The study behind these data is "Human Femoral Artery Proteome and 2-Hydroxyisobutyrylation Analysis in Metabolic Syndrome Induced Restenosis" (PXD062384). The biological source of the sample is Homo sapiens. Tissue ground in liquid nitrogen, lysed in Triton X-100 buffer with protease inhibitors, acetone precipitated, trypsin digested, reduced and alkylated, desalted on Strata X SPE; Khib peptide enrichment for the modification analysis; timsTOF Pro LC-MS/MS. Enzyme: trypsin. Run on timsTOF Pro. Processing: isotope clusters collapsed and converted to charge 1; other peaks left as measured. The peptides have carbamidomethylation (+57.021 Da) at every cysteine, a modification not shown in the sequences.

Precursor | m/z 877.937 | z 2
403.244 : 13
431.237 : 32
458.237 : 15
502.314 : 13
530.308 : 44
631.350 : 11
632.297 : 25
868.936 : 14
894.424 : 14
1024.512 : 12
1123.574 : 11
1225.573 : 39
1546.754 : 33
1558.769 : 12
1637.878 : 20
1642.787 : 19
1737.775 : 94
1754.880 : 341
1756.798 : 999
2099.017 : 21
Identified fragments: 632.297 [y(6)+], 894.424 [y(8)+], 1225.573 [y(11)+], 1558.769 [y(14)+], 431.237 [b(4)+], 530.308 [b(5)+], 631.350 [b(6)+], 1024.512 [b(9)+], 1123.574 [b(10)+], 403.244 [a(4)+], 502.314 [a(5)+], 868.936 [precursor-H2O++]
Peptide call: [+26.0157]-LGPHVTTEYVGPSSER
Confidence: very weak, 30%
Observed mass: 1753.859 Da